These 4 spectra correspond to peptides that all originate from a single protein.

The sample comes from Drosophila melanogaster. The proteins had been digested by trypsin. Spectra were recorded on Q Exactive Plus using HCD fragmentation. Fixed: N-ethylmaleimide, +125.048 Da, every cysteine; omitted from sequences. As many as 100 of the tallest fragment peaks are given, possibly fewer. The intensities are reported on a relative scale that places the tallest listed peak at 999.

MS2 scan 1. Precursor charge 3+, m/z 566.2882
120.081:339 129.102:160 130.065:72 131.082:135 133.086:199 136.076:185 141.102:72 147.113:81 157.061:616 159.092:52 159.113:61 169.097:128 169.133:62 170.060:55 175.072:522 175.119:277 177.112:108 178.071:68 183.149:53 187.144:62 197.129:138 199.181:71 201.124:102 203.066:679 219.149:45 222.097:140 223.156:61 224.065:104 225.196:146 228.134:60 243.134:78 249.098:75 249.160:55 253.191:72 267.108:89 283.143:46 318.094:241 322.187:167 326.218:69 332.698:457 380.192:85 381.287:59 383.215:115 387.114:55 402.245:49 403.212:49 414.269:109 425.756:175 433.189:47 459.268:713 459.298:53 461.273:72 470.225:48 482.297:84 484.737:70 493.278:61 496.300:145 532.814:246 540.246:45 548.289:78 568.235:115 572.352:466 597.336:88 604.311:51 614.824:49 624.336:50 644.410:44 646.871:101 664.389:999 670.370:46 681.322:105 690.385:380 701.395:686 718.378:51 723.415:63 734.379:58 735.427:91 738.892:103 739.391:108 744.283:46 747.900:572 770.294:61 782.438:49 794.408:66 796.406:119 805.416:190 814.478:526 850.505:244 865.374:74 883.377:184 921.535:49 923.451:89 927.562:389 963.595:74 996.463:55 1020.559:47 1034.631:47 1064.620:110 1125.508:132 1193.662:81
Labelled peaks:
y4	459.268
y6	701.395
b2	203.066
y13(2+)	747.900
y7	814.478
a2	175.072
y5	572.352
y8	927.562
y12(2+)	690.385
y1	175.119
y9(2+)	532.814
b3	318.094
y14(2+)	805.416
b8	883.377
b10	1125.508
y14-H2O(2+)	796.406
y9	1064.620
y13-NH3(2+)	739.391
y13-H2O(2+)	738.892
y11(2+)	646.871
EH internal	267.108
y10(2+)	597.336
EHL internal	380.192
y10	1193.662
LE internal	243.134
EH-H2O internal	249.098
b8-H2O	865.374
b7	770.294
EHLL internal	493.278
NI internal	228.134
b9	996.463
b4-H2O	387.114
y3	402.245
b8-H2O(2+)	433.189
Potential peptides:
* SDDSVEHLLELGNIR | firm

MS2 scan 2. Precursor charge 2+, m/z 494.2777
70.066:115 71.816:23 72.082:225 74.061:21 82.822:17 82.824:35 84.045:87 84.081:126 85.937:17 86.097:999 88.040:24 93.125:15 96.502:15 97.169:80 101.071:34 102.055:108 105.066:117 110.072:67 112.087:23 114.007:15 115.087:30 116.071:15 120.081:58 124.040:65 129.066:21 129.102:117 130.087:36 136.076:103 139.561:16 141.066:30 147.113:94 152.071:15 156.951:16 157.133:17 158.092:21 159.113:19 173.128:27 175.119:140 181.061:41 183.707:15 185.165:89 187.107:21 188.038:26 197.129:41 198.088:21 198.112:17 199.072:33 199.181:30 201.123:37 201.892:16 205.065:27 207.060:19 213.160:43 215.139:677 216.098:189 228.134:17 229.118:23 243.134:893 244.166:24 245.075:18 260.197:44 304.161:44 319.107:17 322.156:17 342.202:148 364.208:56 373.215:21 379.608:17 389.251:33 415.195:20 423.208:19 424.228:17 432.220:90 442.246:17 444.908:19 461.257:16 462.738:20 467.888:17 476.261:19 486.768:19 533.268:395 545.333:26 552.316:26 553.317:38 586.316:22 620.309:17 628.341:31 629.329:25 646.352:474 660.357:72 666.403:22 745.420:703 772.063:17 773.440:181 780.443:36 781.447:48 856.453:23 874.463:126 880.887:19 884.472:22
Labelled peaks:
immonium L/I	86.097
b2	243.134
y6	745.420
a2	215.139
y5	646.352
y4	533.268
immonium V	72.082
b3	342.202
y1	175.119
y7	874.463
immonium E	102.055
y3	432.220
VL-CO internal	185.165
immonium E-H2O	84.045
y6-H2O(2+)	364.208
y2	304.161
VL internal	213.160
EV-CO internal	201.123
immonium Q	101.071
y5-H2O	628.341
y5-NH3	629.329
EV internal	229.118
immonium R-NH3	112.087
y7-H2O	856.453
y6(2+)	373.215
immonium T	74.061
y1-NH3	158.092
y3-NH3	415.195
Potential peptides:
* LEVLTQER | firm

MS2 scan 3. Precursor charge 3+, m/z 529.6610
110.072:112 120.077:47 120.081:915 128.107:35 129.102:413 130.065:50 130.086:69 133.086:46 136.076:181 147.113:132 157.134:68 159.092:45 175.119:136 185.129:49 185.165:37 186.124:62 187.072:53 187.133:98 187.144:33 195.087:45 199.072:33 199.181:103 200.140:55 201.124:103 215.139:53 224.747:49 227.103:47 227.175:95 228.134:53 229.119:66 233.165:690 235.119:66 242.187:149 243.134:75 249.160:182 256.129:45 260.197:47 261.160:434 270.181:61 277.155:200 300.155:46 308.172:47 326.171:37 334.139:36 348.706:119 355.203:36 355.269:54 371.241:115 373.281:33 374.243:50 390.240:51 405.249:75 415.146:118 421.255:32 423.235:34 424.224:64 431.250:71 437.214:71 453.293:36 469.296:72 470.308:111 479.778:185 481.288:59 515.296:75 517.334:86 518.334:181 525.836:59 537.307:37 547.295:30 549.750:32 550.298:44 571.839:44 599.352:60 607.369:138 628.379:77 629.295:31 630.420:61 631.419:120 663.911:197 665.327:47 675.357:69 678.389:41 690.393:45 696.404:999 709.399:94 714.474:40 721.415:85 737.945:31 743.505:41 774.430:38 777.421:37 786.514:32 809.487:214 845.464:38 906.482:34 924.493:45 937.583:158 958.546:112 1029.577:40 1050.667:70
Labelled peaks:
y6	696.404
immonium F	120.081
a2	233.165
b2	261.160
y7	809.487
IY internal	277.155
y11(2+)	663.911
IY-CO internal	249.160
immonium Y	136.076
IYIK internal	518.334
y8	937.583
IK internal	242.187
y10(2+)	607.369
y1	175.119
y6(2+)	348.706
y3	371.241
y4	470.308
EV-CO internal	201.124
y7(2+)	405.249
y8(2+)	469.296
y9	1050.667
EV internal	229.119
FIY internal	424.224
y3(2+)	186.124
y5	599.352
y9(2+)	525.836
IKI internal	355.269
IYI internal	390.240
b3	374.243
PE internal	227.103
y6-H2O	678.389
b4	537.307
PEV internal	326.171
Potential peptides:
* LFIYIKIPEVPVR | firm

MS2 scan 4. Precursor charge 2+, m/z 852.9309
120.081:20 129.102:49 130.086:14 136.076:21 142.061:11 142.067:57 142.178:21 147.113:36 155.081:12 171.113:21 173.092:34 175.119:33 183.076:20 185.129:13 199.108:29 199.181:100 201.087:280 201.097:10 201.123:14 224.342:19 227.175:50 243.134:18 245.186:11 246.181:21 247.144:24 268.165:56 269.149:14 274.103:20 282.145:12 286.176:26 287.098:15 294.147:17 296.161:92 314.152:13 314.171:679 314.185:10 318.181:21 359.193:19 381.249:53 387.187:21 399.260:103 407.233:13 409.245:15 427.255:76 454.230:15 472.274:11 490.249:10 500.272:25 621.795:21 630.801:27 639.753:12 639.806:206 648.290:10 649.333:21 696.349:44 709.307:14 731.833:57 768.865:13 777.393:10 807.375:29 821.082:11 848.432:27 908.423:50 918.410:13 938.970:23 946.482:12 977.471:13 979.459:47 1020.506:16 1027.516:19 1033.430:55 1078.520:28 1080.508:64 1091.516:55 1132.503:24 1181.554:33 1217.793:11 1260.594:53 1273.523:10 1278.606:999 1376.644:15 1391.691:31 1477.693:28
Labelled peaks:
y12	1278.606
b3	314.171
b2	201.087
y12(2+)	639.806
a4	399.260
LI-CO internal	199.181
b3-H2O	296.161
b4	427.255
y10	1080.508
y12-H2O	1260.594
LI internal	227.175
y8	908.423
y1-H2O	129.102
y9	979.459
y13(2+)	696.349
y1	147.113
a2	173.092
y11	1181.554
y13	1391.691
y7	807.375
PT internal	199.108
y12-H2O(2+)	630.801
a3	286.176
y2	246.181
PT-CO internal	171.113
b2-H2O	183.076
b4-H2O	409.245
y1-NH3	130.086
AL internal	185.129
y4	490.249
Potential peptides:
* EALIPTTATSTEEDVK | firm

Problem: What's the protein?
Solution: Protein hobbit (hob, Q9VZS7).